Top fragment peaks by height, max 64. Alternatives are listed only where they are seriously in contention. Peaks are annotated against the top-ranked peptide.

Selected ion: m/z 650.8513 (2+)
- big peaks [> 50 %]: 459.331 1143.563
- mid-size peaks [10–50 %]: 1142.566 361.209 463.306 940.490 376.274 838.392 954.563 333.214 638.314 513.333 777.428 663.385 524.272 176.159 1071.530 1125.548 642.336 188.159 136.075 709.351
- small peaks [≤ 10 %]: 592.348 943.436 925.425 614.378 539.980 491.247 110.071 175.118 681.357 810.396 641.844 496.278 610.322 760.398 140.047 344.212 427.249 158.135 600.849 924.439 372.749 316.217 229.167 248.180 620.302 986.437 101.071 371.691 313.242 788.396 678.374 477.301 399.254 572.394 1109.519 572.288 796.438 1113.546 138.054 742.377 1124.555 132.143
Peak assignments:
136.075,imm(Y)
333.214,a1
361.209,b1
376.274,y1
463.306,y2
496.278,a2
524.272,b2
592.348,y3
610.322,a3
620.302,b3-H2O
638.314,b3
641.844,prec-H2O++
642.336,prec-NH3++
663.385,y4
681.357,a4
709.351,b4
760.398,y5-NH3
777.428,y5
810.396,a5
838.392,b5
925.425,b6
940.490,y6
First choice: [TMT6plex]-MYNAESK[TMT6plex]
Confidence: firm, 99%
Chemical formula: C51[13C]8H95N11[15N]2O17S; Explained intensity: 42%; Cleavages seen: 6 of 6; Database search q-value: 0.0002; Organism: Nematostella vectensis

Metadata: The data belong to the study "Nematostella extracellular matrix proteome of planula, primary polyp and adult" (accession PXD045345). The sample was sourced from Nematostella vectensis. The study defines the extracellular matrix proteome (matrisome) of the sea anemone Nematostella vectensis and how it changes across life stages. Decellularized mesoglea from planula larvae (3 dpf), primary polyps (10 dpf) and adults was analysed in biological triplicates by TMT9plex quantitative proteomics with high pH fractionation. Sample conditions: material: decellularized mesoglea (extracellular matrix). The sample was digested using trypsin. MS used: Q Exactive.